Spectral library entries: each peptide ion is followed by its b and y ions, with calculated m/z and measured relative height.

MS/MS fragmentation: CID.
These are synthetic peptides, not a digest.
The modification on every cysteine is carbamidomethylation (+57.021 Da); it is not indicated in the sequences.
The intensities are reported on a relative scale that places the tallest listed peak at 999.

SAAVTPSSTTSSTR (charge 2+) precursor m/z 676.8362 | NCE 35
m=230.11;h=70 (b3)
m=329.18;h=100 (b4)
m=430.23;h=230 (b5)
m=450.23;h=20 (y4)
m=462.23;h=60 (y9(2+))
m=512.75;h=130 (y10(2+))
m=551.28;h=20 (y5)
m=562.28;h=40 (y11(2+))
m=597.80;h=90 (y12(2+))
m=614.31;h=10 (b7)
m=652.33;h=20 (y6)
m=701.35;h=10 (b8)
m=739.36;h=30 (y7)
m=826.39;h=20 (y8)
m=923.44;h=999 (y9)
m=1024.49;h=579 (y10)
m=1123.56;h=40 (y11)

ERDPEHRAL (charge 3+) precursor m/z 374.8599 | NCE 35
m=248.65;h=90 (y4(2+))
m=359.24;h=40 (y3)
m=361.70;h=999 (y6(2+))
m=382.67;h=90 (b6(2+))
m=401.18;h=460 (b3)
m=496.30;h=140 (y4)
m=497.26;h=30 (y8(2+))
m=625.34;h=10 (y5)
m=627.27;h=20 (b5)

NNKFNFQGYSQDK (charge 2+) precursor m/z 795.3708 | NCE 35
m=262.14;h=80 (y2)
m=357.19;h=380 (b3)
m=390.20;h=50 (y3)
m=475.73;h=10 (b8(2+))
m=477.23;h=410 (y4)
m=486.72;h=70 (y8(2+))
m=504.26;h=300 (b4)
m=557.26;h=10 (b9(2+))
m=600.78;h=80 (b10(2+))
m=617.28;h=50 (y10(2+))
m=618.30;h=110 (b5)
m=640.29;h=120 (y5)
m=664.80;h=40 (b11(2+))
m=681.33;h=70 (y11(2+))
m=697.32;h=599 (y6)
m=722.32;h=90 (b12(2+))
m=738.35;h=899 (y12(2+))
m=765.37;h=180 (b6)
m=825.37;h=220 (y7)
m=893.43;h=230 (b7)
m=950.45;h=60 (b8)
m=972.44;h=370 (y8)
m=1086.49;h=609 (y9)
m=1113.51;h=210 (b9)
m=1200.54;h=50 (b10)
m=1233.55;h=999 (y10)
m=1328.60;h=60 (b11)
m=1443.63;h=80 (b12)

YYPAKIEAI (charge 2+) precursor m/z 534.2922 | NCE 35
m=327.13;h=450 (b2)
m=371.23;h=380 (y7(2+))
m=424.19;h=10 (b3)
m=452.76;h=10 (y8(2+))
m=468.74;h=80 (b8(2+))
m=495.22;h=10 (b4)
m=644.40;h=10 (y6)
m=741.45;h=999 (y7)
m=865.45;h=20 (b7)
m=936.48;h=20 (b8)

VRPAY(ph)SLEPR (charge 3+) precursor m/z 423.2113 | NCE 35
m=175.12;h=30 (y1)
m=201.11;h=40 (y3(2+))
m=256.18;h=170 (b2)
m=257.65;h=80 (y4(2+))
m=272.17;h=779 (y2)
m=301.17;h=70 (y5(2+))
m=334.15;h=589 (b5(2+))
m=377.67;h=260 (b6(2+))
m=401.21;h=999 (y3)
m=424.27;h=20 (b4)
m=434.21;h=350 (b7(2+))
m=498.73;h=869 (b8(2+))
m=506.73;h=220 (y8(2+))
m=514.30;h=190 (y4)
m=584.78;h=40 (y9(2+))
m=601.33;h=240 (y5)
m=667.30;h=110 (b5)
m=754.33;h=190 (b6)
m=867.41;h=40 (b7)